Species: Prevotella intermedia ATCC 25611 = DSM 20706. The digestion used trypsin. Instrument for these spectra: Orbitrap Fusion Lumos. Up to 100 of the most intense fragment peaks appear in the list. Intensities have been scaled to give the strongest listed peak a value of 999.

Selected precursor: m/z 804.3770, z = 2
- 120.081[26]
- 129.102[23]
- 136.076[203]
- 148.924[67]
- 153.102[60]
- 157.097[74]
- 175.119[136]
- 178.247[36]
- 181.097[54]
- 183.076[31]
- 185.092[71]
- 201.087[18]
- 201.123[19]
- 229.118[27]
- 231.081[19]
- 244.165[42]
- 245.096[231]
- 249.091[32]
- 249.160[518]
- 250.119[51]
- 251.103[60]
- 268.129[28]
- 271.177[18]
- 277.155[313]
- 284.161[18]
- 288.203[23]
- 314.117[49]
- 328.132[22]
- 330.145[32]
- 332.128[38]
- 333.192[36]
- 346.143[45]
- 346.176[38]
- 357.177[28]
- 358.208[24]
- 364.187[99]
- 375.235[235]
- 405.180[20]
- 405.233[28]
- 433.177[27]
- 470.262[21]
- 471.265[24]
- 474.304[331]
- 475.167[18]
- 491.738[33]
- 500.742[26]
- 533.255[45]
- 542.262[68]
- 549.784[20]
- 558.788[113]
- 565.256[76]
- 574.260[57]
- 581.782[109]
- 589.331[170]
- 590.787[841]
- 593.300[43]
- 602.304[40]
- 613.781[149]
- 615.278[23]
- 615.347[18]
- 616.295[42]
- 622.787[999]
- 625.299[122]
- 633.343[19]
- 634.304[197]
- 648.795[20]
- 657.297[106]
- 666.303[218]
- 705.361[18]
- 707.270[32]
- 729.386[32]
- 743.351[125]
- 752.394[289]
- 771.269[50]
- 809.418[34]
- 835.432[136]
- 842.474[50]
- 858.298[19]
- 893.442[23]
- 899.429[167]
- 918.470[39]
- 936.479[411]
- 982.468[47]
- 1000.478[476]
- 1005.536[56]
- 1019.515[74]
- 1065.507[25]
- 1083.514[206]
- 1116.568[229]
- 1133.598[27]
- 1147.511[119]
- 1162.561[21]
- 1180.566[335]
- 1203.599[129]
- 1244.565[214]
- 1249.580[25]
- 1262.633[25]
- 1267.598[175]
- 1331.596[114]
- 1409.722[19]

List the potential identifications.
LYSPM[Oxidation]TM[Oxidation]YDVSIR
Estimated probability: 99%

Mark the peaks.
622.787 -> y10++ | 590.787 -> y10-CH4SO++ | 249.160 -> a2 | 1000.478 -> y8 | 936.479 -> y8-CH4SO | 1180.566 -> y10-CH4SO | 474.304 -> y4 | 277.155 -> b2 | 752.394 -> y6 | 375.235 -> y3 | 245.096 -> internal PM[Oxidation] | 666.303 -> y11++ | 1244.565 -> y10 | 1083.514 -> y9-CH4SO | 136.076 -> immonium Y | 634.304 -> y11-CH4SO++ | 1267.598 -> y11-CH4SO | 589.331 -> y5 | 899.429 -> y7 | 613.781 -> y10-H2O++ | 175.119 -> y1 | 835.432 -> y7-CH4SO | 1147.511 -> y9 | 1331.596 -> y11 | 657.297 -> y11-H2O++ | 364.187 -> b3 | 565.256 -> y9-H2O++ | 157.097 -> internal SP-CO | 185.092 -> internal SP | 542.262 -> y9-CH4SO++ | 251.103 -> internal YS | 574.260 -> y9++ | 771.269 -> internal PM[Oxidation]TM[Oxidation]YD | 314.117 -> internal SPM[Oxidation]-H2O | 982.468 -> y8-H2O | 346.143 -> internal PM[Oxidation]T | 332.128 -> internal SPM[Oxidation] | 346.176 -> b3-H2O | 491.738 -> y8-H2O++ | 249.091 -> internal M[Oxidation]T | 433.177 -> internal SPM[Oxidation]T | 500.742 -> y8++ | 358.208 -> y3-NH3 | 288.203 -> y2 | 328.132 -> internal PM[Oxidation]T-H2O | 231.081 -> internal M[Oxidation]T-H2O | 201.123 -> internal SI | 271.177 -> y2-NH3

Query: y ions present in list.
y1, y2, y3, y4, y5, y6, y7, y8, y9, y10 and y11.

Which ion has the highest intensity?
That peak, m/z 622.787, is y10++: the last 10 residues (PMTMYDVSIR), charge 2+.

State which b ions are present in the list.
b2 and b3.

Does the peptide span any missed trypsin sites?
It has none.